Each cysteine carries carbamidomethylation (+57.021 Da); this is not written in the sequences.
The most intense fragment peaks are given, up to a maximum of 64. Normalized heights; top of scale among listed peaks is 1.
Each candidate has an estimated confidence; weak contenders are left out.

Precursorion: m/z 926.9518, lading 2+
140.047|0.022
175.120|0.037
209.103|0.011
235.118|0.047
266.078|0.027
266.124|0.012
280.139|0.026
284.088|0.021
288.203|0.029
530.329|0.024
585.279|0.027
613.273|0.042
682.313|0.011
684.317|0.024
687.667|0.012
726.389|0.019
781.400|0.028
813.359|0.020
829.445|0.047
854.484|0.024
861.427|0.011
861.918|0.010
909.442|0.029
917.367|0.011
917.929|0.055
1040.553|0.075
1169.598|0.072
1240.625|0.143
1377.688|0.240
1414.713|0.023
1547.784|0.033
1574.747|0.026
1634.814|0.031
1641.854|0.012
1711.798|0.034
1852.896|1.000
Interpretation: MSSGIHAEGEKYQFLR
Probability: 0.99
Modified residues: none; Chemical formula: C81H125N23O25S; Calculated mass: 1851.8938 Da; Precursor error: -2.5 ppm; Matched intensity: 79%; Cleavages seen: 11 of 15; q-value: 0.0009; Species: Nematostella vectensis
Assigned peaks:
175.120 y1
288.203 y2
585.279 a6
613.273 b6
684.317 b7
726.389 y5
813.359 b8
854.484 y6
861.427 y15^2
1040.553 y8
1169.598 y9
1240.625 y10
1377.688 y11
1547.784 y13
1634.814 y14
1852.896 precursor

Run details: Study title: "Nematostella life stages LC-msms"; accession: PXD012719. The sample originates from Nematostella vectensis. The protein sample was treated with trypsin for digestion. Run on Q Exactive. The software merged each recognised isotope cluster into one peak at charge 1.